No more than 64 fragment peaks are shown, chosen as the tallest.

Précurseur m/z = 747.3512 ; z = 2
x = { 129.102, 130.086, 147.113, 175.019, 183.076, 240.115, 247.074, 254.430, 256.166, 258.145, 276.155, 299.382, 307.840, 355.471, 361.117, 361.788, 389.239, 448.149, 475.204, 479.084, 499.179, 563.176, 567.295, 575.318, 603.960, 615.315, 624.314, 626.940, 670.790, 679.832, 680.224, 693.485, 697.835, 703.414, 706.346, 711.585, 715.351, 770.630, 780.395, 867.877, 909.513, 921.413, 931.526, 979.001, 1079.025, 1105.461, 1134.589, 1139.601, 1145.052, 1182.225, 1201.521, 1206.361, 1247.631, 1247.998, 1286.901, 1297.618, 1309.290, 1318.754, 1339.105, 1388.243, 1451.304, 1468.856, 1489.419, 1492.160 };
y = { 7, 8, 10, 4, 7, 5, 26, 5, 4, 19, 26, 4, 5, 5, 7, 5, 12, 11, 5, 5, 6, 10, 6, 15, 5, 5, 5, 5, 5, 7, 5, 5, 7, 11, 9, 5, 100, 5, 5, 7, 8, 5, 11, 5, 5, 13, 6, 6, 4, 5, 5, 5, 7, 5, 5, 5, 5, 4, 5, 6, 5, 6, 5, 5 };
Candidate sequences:
1. (+42.01)-GM(+15.99)NSDLDKWIEK (confidence 99%)
Theoretical neutral mass: 1492.6868 Da | Intensity explained: 61% | Bonds covered: 10 of 11 | Protein match: Serine/threonine-protein phosphatase (CHLRE_06g308350v5, A8IMP0) | Precursor neutral mass: 1492.688 Da | Residues the ladder does not order: L6-D7
Peak labels: 715.351 = p-CH4SO++, 276.155 = y2, 247.074 = b2, 258.145 = y2-H2O, 575.318 = y4, 1105.461 = b9, 389.239 = y3, 931.526 = y7, 448.149 = b4, 703.414 = y5, 147.113 = y1, 563.176 = b5, 130.086 = y1-NH3, 129.102 = y1-H2O, 697.835 = y11++, 361.117 = b3, 183.076 = b2-CH4SO, 1247.631 = y10, 567.295 = y9++, 499.179 = b5-CH4SO, 624.314 = y10++, 1201.521 = b10-NH3, 615.315 = y10-H2O++

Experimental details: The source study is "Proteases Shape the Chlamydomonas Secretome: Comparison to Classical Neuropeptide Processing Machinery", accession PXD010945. This sample is of Chlamydomonas reinhardtii origin. Conditions of this sample: material: soluble secretome of mating gametes; extract: SDS-PAGE gel slice, tryptic digest. Proteolysis was carried out with trypsin. The data come from Orbitrap Fusion.